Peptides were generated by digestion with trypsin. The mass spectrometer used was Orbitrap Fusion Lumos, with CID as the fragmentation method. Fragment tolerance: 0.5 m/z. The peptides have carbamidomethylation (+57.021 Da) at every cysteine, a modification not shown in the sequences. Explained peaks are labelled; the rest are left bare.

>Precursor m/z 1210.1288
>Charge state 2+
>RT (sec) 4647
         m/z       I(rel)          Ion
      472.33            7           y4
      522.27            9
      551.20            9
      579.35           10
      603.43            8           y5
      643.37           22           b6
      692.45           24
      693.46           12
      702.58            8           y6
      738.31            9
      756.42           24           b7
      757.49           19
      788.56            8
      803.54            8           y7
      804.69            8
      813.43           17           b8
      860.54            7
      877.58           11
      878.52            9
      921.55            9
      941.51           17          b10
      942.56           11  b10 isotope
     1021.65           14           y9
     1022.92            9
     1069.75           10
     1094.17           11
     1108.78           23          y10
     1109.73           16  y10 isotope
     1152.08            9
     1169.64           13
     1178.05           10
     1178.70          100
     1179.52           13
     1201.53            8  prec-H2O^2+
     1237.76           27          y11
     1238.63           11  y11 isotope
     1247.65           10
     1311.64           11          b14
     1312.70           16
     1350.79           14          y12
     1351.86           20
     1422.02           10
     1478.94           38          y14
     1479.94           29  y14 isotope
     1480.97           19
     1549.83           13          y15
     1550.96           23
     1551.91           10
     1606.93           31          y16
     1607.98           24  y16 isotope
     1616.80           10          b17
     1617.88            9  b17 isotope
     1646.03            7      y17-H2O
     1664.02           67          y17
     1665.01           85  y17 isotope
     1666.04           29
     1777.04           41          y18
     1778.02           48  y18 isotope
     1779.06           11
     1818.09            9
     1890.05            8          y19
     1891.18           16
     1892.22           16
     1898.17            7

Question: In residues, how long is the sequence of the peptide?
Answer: Residue count: 24.

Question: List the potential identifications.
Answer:
1. SM[Oxidation]TGHLLGGAGALESFATVMALLR (prob. 0.99)

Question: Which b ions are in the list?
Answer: b6, b7, b8, b10, b14 and b17.

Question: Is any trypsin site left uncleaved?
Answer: No missed sites.

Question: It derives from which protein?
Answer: 3-oxoacyl-ACP synthase (H641_00804, U1FGH5), residues 344 to 367 (shared; other genes: 1).